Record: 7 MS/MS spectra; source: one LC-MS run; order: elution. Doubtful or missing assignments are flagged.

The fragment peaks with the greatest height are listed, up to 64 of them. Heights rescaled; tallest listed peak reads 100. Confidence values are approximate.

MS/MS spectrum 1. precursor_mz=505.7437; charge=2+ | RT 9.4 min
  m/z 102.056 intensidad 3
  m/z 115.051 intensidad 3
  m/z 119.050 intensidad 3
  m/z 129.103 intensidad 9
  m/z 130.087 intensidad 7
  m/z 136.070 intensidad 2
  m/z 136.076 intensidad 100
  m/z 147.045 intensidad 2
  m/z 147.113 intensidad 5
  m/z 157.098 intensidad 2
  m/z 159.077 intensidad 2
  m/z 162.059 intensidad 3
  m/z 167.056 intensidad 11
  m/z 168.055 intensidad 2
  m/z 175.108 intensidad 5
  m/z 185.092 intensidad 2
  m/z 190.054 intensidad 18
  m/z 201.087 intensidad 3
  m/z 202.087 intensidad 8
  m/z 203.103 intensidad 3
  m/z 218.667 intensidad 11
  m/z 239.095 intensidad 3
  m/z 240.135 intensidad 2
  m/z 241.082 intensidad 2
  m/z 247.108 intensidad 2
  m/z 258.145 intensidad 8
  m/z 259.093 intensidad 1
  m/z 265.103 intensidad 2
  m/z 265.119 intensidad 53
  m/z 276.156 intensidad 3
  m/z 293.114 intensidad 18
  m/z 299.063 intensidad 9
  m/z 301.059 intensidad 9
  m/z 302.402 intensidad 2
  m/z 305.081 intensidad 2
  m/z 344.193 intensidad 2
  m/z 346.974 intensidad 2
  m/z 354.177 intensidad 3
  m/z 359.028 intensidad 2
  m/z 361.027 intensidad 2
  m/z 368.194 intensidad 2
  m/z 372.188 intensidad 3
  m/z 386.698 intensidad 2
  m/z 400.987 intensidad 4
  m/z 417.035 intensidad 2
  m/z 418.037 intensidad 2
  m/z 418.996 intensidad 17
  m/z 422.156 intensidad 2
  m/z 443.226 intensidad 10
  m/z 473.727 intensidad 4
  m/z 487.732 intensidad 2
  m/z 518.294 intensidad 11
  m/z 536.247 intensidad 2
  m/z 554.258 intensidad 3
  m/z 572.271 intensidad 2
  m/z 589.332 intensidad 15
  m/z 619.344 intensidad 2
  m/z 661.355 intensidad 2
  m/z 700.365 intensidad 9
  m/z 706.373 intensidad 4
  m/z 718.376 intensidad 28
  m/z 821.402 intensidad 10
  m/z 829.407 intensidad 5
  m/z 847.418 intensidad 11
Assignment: YEEAK(+114.04)EK
Reliability: 98%
Could also be: none
Modifications: a diglycine remnant of ubiquitin on K5
Error: +1.2 ppm
Matched intensity: 65%
Order not shown by the fragments: none
Peak labels:
147.113	y1
276.156	y2
518.294	y3
589.332	y4
718.376	y5
847.418	y6
293.114	b2
422.156	b3
129.103	y1-H2O
130.087	y1-NH3
258.145	y2-H2O
700.365	y5-H2O
829.407	y6-H2O
265.119	a2
201.087	int. EA
241.082	int. EE-H2O
259.093	int. EE
344.193	int. K(+114.04)E-CO
354.177	int. K(+114.04)E-H2O
372.188	int. K(+114.04)E
443.226	int. EAK(+114.04)
572.271	int. EEAK(+114.04)
102.056	imm. E
136.076	imm. Y

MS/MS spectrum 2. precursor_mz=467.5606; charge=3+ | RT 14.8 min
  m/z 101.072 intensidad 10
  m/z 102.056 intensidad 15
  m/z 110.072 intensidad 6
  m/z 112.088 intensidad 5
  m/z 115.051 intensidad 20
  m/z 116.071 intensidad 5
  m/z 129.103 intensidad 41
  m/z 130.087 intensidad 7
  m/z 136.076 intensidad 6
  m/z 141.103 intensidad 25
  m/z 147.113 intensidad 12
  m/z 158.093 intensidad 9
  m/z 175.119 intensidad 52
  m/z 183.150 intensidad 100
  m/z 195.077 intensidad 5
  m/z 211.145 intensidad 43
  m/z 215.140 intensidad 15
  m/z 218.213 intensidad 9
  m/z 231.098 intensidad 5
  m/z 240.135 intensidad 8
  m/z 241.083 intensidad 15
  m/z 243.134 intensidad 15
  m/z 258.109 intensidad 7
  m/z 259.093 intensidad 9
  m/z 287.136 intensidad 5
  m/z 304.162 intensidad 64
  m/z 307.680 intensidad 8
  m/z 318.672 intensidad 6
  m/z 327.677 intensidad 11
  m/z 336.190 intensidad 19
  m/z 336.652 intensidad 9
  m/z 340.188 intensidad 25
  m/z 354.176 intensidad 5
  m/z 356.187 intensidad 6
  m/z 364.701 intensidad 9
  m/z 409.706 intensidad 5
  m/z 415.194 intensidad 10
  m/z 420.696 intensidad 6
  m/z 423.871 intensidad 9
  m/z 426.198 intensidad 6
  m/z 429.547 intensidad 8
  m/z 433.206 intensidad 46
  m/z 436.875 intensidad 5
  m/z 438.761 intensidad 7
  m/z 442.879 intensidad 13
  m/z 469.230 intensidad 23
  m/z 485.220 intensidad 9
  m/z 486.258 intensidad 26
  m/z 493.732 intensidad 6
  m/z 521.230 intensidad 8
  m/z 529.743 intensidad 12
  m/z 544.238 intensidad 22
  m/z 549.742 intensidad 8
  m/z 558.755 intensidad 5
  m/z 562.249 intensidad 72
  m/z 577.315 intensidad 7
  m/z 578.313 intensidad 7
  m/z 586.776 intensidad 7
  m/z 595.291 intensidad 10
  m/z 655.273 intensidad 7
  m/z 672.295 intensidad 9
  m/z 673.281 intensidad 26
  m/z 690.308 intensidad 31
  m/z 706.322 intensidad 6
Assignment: no reliable match

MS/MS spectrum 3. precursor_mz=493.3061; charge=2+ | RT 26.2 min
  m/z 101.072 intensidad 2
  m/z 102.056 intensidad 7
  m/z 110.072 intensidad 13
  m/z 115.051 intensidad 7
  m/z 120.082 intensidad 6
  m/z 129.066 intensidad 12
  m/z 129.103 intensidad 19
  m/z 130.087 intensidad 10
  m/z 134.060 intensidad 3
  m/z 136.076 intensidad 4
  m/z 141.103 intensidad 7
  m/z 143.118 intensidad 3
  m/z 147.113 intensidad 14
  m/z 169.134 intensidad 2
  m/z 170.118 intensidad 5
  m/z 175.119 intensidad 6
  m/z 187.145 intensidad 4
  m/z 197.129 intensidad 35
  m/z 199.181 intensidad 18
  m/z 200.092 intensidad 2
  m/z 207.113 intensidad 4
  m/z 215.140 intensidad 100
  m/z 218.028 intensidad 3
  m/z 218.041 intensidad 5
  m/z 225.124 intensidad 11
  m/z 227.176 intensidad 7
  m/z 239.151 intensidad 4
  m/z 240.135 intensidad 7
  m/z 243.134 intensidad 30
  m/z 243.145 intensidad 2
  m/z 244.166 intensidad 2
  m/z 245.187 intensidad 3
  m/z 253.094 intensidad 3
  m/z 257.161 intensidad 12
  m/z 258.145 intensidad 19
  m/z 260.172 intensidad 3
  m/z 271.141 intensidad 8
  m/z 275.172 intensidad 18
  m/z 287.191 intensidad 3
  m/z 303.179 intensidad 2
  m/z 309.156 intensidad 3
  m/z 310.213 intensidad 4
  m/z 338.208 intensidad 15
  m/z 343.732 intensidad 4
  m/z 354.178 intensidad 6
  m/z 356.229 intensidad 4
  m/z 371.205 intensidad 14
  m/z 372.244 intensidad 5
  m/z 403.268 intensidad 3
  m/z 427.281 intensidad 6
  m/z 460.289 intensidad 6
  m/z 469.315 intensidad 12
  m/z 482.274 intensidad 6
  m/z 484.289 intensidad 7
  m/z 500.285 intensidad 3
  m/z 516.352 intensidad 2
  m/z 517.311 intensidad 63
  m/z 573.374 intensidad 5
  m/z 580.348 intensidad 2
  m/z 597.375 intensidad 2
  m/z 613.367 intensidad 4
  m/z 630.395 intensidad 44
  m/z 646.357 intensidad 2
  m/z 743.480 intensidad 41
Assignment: EILLK(+114.04)QK
Reliability: 80%
Could also be: ELILK(+114.04)QK, 5%
Peak labels (best match):
147.113	y1
275.172	y2
517.311	y3
630.395	y4
743.480	y5
372.244	y5^2+
243.134	b2
356.229	b5^2+
129.103	y1-H2O
130.087	y1-NH3
257.161	y2-H2O
258.145	y2-NH3
500.285	y3-NH3
613.367	y4-NH3
225.124	b2-H2O
338.208	b3-H2O
102.056	a1
215.140	a2
199.181	int. IL-CO
227.176	int. IL
371.205	int. K(+114.04)Q
469.315	int. LLK(+114.04)
484.289	int. LK(+114.04)Q
597.375	int. LLK(+114.04)Q
101.072	imm. Q

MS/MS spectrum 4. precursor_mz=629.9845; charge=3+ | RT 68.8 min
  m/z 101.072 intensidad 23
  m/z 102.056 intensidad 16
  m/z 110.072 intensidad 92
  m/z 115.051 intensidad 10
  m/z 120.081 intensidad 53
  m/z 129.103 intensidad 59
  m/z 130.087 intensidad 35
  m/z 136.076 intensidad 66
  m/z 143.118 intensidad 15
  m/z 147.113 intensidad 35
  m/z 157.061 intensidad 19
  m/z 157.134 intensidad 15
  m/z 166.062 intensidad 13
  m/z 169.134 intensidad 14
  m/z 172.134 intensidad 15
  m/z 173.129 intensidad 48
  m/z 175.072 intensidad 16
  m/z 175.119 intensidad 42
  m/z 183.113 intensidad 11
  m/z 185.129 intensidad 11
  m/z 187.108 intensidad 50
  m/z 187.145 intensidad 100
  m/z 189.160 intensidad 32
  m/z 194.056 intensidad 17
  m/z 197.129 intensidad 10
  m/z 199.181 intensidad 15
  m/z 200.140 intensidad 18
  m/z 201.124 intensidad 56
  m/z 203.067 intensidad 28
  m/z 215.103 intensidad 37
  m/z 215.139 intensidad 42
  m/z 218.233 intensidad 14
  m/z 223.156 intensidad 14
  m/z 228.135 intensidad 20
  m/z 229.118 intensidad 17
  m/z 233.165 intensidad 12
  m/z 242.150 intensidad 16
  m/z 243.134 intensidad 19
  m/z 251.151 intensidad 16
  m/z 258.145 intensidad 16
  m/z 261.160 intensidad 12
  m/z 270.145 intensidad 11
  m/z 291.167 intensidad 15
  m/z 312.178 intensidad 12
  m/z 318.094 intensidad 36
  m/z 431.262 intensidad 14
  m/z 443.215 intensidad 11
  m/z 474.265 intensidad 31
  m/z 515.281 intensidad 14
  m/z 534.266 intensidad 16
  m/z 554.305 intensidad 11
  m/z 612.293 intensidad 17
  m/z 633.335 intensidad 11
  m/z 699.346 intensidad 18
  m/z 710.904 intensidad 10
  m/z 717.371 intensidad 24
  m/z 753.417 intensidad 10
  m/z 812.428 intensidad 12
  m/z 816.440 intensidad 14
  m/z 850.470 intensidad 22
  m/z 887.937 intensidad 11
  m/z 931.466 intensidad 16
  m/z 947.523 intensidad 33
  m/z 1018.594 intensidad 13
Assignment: SDDILEEGEK(+114.04)NLGNIK
Reliability: 70%
Could also be: none
Peak labels:
147.113	y1
431.262	y4
203.067	b2
318.094	b3
129.103	y1-H2O
130.087	y1-NH3
175.072	a2
102.056	imm. E

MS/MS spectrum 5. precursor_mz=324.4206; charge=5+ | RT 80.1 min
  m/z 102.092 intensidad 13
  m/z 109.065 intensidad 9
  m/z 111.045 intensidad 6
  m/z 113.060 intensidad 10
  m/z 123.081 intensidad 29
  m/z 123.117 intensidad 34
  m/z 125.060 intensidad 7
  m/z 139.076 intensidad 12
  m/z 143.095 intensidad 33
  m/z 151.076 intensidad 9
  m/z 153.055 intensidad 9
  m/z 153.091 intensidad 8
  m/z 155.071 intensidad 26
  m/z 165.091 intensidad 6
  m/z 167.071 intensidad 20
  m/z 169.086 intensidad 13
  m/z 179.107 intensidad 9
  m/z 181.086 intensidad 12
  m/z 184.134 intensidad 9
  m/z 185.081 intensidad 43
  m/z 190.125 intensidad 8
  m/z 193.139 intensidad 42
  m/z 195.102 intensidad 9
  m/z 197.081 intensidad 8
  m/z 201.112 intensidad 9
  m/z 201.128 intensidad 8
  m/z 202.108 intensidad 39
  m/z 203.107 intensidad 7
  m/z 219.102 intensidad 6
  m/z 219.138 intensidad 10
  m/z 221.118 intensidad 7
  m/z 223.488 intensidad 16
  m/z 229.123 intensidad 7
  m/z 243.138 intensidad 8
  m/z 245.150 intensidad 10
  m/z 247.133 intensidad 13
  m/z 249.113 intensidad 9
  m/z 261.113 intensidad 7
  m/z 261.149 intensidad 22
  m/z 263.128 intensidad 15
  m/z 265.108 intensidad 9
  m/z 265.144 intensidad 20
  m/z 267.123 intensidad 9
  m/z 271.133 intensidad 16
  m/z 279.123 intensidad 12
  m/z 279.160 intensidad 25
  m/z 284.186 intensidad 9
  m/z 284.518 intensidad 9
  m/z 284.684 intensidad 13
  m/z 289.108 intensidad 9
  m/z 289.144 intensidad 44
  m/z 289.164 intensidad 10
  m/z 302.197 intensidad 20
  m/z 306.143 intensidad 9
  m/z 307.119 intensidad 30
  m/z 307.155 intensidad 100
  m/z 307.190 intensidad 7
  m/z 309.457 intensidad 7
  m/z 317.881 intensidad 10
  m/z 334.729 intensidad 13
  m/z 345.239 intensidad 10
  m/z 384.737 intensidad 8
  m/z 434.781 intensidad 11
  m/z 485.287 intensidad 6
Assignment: no peptide assigned

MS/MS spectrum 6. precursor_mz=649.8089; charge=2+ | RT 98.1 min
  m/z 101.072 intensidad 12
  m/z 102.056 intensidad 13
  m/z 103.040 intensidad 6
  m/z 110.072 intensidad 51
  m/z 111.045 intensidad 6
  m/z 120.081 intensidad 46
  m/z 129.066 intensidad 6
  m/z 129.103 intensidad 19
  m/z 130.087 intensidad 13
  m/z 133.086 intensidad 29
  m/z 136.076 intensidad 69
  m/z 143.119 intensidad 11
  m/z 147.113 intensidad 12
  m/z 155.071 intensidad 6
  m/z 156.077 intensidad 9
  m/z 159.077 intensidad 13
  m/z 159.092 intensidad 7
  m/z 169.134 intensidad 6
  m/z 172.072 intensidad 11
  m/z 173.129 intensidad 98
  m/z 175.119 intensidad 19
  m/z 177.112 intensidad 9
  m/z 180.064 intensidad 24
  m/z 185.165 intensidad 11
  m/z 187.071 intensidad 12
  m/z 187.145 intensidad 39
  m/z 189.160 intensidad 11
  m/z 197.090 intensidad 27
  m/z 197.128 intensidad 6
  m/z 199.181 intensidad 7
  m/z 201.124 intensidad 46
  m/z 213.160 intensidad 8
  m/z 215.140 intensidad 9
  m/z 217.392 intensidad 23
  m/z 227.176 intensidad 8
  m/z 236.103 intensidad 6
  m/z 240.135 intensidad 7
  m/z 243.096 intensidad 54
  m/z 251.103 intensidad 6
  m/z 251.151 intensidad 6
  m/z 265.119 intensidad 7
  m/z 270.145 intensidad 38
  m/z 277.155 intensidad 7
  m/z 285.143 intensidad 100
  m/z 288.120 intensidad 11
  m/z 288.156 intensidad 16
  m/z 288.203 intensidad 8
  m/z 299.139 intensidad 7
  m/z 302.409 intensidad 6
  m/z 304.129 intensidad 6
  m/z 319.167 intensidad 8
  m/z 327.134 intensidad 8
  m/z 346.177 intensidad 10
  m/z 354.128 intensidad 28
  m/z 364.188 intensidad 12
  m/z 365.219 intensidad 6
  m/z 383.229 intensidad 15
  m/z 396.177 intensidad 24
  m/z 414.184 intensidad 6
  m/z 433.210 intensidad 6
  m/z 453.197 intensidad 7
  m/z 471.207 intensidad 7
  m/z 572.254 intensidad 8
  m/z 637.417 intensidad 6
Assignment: unknown

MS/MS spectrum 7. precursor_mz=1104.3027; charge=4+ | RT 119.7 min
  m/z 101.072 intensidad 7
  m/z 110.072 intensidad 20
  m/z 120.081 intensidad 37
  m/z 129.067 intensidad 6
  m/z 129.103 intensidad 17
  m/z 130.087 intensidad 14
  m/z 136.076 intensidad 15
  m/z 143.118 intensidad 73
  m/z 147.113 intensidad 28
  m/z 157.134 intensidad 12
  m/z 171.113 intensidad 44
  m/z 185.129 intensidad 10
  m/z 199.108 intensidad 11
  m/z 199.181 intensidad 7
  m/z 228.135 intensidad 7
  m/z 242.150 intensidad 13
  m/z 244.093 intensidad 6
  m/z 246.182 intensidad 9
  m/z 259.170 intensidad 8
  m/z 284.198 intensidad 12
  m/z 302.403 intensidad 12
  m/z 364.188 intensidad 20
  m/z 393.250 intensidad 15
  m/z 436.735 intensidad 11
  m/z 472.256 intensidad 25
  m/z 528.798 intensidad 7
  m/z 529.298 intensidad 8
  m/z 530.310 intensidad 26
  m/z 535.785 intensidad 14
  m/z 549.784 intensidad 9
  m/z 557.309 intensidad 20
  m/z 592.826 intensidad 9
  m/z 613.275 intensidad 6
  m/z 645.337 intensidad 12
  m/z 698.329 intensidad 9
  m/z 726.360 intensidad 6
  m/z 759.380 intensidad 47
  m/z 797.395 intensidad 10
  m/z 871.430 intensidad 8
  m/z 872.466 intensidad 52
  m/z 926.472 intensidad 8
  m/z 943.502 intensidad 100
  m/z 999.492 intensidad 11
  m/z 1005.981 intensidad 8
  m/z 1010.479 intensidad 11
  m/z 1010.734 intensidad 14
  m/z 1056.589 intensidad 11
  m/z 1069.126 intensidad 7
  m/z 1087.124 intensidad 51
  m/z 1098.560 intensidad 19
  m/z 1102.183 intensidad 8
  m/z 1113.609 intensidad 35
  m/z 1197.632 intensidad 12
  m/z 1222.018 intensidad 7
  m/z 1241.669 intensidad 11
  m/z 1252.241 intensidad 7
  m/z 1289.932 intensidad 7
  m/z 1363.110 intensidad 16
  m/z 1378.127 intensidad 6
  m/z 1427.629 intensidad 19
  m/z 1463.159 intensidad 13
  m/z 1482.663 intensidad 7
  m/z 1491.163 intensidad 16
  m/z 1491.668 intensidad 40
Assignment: no confident match

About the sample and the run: Species sampled: Homo sapiens. Digestion was done with trypsin. The instrument in this experiment was Q Exactive; ions were fragmented by HCD.